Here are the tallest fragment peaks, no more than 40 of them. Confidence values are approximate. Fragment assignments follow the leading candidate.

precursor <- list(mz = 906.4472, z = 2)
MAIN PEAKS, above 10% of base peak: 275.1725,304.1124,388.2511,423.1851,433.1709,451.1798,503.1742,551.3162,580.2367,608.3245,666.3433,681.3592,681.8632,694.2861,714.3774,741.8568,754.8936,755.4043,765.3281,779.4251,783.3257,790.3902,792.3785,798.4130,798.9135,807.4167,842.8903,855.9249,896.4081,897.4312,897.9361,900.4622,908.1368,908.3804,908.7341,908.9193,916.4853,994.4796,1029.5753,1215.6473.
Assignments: 798.9135 = y13++ iso1, 551.3162 = y4, 916.4853 = y7, 798.4130 = y13++, 897.9361 = prec-NH3++, 779.4251 = y6, 783.3257 = b7, 681.8632 = y11++ iso1, 451.1798 = b4, 681.3592 = y11++, 666.3433 = y5, 433.1709 = b4-H2O, 754.8936 = y12++, 1029.5753 = y8, 304.1124 = b3, 423.1851 = a4, 275.1725 = y2, 388.2511 = y3, 896.4081 = b8, 694.2861 = b6-H2O, 855.9249 = y14++, 580.2367 = b5-H2O
Best hit: TDSFFNALHLDYLQK [almost certain]
Modified residues: none; Chemical formula: C84H122N20O25; Theoretical neutral mass: 1810.8890 Da; Error: -5.0 ppm; Matched intensity: 72%; Bonds covered: 11 of 14; Stretches of unproven order: F5-A7, Q14-K15

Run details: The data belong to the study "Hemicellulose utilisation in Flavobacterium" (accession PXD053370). The sample derives from Flavobacterium sp. F52. Recorded for this sample: strain: DSM2064 (UW101); material: whole cells; medium: minimal A medium with glucose. Peptides were generated by digestion with trypsin. The measurements were made on Orbitrap Fusion.